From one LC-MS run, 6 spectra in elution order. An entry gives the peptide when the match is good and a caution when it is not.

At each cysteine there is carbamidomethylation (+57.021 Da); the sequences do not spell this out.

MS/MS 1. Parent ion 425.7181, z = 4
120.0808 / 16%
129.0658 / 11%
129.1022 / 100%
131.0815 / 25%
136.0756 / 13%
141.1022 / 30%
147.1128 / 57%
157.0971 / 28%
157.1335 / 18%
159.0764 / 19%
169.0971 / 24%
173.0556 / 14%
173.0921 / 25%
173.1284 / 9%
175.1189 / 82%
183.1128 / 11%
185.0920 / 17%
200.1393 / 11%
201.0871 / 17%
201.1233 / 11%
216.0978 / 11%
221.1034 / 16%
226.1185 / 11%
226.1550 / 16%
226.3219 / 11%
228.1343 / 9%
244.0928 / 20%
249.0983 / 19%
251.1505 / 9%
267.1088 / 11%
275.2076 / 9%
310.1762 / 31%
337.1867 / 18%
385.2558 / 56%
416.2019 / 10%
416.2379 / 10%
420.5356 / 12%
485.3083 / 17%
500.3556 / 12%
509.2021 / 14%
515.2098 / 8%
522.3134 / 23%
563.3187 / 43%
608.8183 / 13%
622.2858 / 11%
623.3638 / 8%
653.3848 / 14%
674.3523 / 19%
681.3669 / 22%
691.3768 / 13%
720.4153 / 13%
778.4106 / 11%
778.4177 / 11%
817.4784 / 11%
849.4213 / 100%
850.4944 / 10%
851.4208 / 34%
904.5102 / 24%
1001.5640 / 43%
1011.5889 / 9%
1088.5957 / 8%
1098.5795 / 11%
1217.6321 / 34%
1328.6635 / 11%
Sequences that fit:
1) AEDGAAPSPSSETPKKK 99%
Chemical formula: C71H118N20O28
Bonds covered: 9 of 16
Protein's organism: Rattus norvegicus
Explained peaks: y1-H2O = 129.1022, y1 = 147.1128, y9 = 1001.5640, a2 = 173.0921, y8 = 904.5102, b2 = 201.0871, y4 = 500.3556, y7 = 817.4784, y2 = 275.2076, y10 = 1088.5957, b6 = 515.2098

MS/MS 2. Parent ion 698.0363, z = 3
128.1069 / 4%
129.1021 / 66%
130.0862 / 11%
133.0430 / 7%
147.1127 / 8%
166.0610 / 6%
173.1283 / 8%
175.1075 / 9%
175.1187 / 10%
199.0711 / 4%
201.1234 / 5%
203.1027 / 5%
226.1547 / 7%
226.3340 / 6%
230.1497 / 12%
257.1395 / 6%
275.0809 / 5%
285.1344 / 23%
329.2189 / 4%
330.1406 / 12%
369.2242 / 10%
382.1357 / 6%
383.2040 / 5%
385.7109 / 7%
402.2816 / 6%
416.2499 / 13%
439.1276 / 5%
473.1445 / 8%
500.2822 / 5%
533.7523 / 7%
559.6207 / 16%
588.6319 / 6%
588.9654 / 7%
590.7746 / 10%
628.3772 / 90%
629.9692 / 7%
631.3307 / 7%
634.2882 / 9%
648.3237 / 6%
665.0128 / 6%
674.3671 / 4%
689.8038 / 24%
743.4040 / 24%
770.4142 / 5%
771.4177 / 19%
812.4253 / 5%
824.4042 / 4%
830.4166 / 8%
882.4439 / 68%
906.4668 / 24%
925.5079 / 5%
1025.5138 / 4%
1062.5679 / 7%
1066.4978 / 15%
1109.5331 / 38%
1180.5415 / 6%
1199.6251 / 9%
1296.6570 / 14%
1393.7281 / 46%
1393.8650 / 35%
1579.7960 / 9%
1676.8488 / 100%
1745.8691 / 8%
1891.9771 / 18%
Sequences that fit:
1) VTKSPGETSKPRPFAGGGYR 90%
Chemical formula: C92H146N28O28
Bonds covered: 8 of 19
Protein's organism: Rattus norvegicus
Explained peaks: y16 = 1676.8488, y17 2+ = 882.4439, y13 = 1393.7281, y18 = 1891.9771, b4 = 416.2499, y1 = 175.1187, y15 = 1579.7960, a2 = 173.1283, y16-NH3 2+ = 830.4166, y17-H2O = 1745.8691, y18 3+ = 631.3307, y17 3+ M+1 = 588.9654, y19 3+ = 665.0128, y17 3+ = 588.6319, b2 = 201.1234, b16-NH3 2+ = 812.4253, y8 = 824.4042, b3 = 329.2189, b13-H2O 2+ = 674.3671
Further peaks fit a co-eluting peptide: ESNCYDPERVK, charge 2, m/z 698.81; its peaks: y1 = 147.1127, y3 = 402.2816, y5 = 628.3772, y6 = 743.4040, y7 = 906.4668, y8 = 1066.4978, y9 = 1180.5415

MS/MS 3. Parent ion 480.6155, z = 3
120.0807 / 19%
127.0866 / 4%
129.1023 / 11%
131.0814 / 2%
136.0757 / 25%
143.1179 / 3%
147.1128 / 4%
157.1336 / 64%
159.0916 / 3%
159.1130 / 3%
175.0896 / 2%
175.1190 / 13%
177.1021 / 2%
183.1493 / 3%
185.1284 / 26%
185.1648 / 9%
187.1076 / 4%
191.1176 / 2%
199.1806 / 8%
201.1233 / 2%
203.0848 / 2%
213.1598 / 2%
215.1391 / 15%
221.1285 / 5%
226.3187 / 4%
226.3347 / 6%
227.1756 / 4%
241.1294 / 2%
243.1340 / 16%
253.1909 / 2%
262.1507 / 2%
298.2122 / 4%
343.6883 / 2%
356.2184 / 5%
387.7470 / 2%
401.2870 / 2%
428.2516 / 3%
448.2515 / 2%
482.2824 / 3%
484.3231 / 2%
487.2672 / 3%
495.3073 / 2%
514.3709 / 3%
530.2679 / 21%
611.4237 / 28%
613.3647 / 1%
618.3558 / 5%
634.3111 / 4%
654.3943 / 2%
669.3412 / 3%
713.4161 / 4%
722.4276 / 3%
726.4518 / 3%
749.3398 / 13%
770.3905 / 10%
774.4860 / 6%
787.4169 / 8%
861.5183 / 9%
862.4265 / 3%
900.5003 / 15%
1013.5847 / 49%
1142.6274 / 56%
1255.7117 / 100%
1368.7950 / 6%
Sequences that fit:
1) ALLELLTRPGNSR 99%
Chemical formula: C62H110N20O19
Bonds covered: 10 of 12
Explained peaks: y11 = 1255.7117, a2 = 157.1336, y10 = 1142.6274, y9 = 1013.5847, b2 = 185.1284, y5 = 530.2679, int LE = 243.1340, int LT = 215.1391, y8 = 900.5003, y1 = 175.1190, y7-NH3 = 770.3905, y7 = 787.4169, int LL-CO = 199.1806, y12 = 1368.7950, int LLE = 356.2184, int LL = 227.1756, b3 = 298.2122, y6-NH3 = 669.3412, int LLTR = 484.3231, y6 2+ = 343.6883, y2 = 262.1507, b9-H2O 2+ = 495.3073
Further peaks fit a co-eluting peptide: VSYPLLIR, charge 2, m/z 480.80; its peaks: b2 = 187.1076, y3 = 401.2870, y4 = 514.3709, y5 = 611.4237, y6 = 774.4860, y7 = 861.5183

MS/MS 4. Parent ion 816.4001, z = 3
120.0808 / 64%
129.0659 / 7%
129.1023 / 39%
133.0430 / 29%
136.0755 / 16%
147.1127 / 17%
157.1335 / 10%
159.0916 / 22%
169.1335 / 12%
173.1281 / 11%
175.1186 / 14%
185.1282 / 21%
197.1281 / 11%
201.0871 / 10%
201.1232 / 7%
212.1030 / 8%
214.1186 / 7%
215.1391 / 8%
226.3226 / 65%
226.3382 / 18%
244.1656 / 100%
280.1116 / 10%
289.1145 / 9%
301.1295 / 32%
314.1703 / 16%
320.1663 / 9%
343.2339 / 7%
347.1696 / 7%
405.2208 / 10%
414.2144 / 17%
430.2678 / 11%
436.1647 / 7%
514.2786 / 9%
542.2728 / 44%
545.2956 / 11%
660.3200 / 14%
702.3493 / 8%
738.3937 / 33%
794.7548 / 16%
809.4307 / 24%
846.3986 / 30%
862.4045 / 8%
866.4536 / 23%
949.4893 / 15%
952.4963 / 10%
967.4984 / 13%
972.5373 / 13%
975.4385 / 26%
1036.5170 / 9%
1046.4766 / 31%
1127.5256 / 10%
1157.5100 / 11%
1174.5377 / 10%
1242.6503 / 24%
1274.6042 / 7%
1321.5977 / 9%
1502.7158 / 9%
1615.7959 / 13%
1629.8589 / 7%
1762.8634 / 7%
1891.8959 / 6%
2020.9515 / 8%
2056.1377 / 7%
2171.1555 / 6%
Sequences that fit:
1) SSNVLSEDQDSYLCNVTLFKK 60%
Explained peaks: Imm-F = 120.0808, y1-H2O = 129.1023, Imm-C(cam) = 133.0430, y1 = 147.1127, Imm-Y = 136.0755, y13 = 1615.7959, b3 = 289.1145

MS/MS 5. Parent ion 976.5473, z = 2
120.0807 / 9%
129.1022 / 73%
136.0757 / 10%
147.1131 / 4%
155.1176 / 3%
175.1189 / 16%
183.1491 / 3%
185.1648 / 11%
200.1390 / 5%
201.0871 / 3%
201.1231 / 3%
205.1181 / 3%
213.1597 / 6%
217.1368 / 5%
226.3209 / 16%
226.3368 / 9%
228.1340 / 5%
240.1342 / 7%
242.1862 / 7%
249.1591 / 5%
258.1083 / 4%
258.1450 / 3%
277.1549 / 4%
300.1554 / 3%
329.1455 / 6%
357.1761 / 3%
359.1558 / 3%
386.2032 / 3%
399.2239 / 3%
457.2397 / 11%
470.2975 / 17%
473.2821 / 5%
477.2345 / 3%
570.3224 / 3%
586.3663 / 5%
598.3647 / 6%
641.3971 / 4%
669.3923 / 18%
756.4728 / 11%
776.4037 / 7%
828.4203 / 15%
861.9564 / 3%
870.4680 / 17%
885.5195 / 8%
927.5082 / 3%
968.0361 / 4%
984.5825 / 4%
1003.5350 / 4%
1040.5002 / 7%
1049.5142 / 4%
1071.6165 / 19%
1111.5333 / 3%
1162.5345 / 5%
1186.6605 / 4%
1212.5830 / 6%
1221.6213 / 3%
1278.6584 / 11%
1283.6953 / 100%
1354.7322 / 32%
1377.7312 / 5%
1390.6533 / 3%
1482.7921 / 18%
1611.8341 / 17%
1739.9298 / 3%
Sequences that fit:
1) VLKEQAPDSVEGLLNALR 99%
Chemical formula: C85H146N24O28
Bonds covered: 12 of 17
Protein's organism: Rattus norvegicus
Explained peaks: y12 = 1283.6953, y13 = 1354.7322, y10 = 1071.6165, y14 = 1482.7921, b6 = 669.3923, y15 = 1611.8341, y16 2+ = 870.4680, b4 = 470.2975, y1 = 175.1189, y7 = 756.4728, int KEQA = 457.2397, a2 = 185.1648, y8 = 885.5195, int LK = 242.1862, int KE-H2O = 240.1342, int EQA = 329.1455, b2 = 213.1597, int LN = 228.1340, int LN-CO = 200.1390, y5 = 586.3663, y4 = 473.2821, int EQ = 258.1083, a6 = 641.3971, y9 = 984.5825, prec-NH3 2+ = 968.0361, y16 = 1739.9298, int EGL = 300.1554, int KEQ = 386.2032, int VEGL = 399.2239, int KE = 258.1450, y16-NH3 2+ = 861.9564
Further peaks fit a co-eluting peptide: IYAEVLGYGLSGDAGHITAPDPEGEGALR, charge 3, m/z 976.82; its peaks: b2 = 277.1549, b4 = 477.2345, y8 = 828.4203, y10 = 1040.5002, y11 = 1111.5333, y12 = 1212.5830

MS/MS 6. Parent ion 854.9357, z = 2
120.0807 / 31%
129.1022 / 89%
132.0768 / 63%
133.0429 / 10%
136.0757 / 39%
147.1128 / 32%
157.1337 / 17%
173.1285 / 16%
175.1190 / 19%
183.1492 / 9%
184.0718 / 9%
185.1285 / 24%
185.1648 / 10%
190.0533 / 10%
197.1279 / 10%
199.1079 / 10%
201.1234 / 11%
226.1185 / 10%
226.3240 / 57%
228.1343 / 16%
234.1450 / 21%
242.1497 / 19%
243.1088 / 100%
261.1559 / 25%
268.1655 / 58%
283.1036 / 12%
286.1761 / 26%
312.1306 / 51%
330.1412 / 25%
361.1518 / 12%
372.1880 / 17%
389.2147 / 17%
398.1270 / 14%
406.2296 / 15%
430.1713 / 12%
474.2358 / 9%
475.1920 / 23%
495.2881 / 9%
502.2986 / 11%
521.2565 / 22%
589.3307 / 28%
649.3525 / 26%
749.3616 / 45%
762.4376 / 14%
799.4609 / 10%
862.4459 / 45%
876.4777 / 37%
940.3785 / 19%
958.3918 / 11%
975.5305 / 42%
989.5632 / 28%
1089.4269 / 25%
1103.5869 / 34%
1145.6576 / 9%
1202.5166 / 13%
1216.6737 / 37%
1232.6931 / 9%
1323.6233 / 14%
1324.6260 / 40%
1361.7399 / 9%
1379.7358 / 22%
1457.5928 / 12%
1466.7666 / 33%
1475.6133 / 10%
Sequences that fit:
1) NQSYLQLLCSLQNK 99%
Chemical formula: C73H121N21O24S
Bonds covered: 12 of 13
Explained peaks: b2 = 243.1088, y1-H2O = 129.1022, b3-H2O = 312.1306, y7 = 862.4459, y6 = 749.3616, y8 = 975.5305, Imm-Y = 136.0757, y10 = 1216.6737, y9 = 1103.5869, y12 = 1466.7666, y1 = 147.1128, y5 = 589.3307, b3 = 330.1412, y2 = 261.1559, b4-H2O = 475.1920, y11 = 1379.7358, int LQ = 242.1497, y3-NH3 = 372.1880, y3 = 389.2147, int SL-CO = 173.1285, int LCS = 361.1518, y4 = 502.2986, int SL = 201.1234, Imm-C(cam) = 133.0429, int LLCS = 474.2358
Further peaks fit a co-eluting peptide: EGNDLYHEMIESGVINLKDATSK, charge 3, m/z 855.08; its peaks: y2 = 234.1450, y4 = 406.2296, y5 = 521.2565, y6 = 649.3525, y7 = 762.4376, y8 = 876.4777, b8 = 958.3918, y9 = 989.5632, b9 = 1089.4269, y11 = 1145.6576, b10 = 1202.5166, y12 = 1232.6931, b13 = 1475.6133

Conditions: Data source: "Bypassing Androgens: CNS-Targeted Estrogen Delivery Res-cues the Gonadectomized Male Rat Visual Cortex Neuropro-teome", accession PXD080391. Source species: Rattus norvegicus. Recorded for this sample: strain: Brown Norway; material: visual cortex; treatment: orchiectomy. Proteins were digested with trypsin. Recorded on Orbitrap Exploris 480.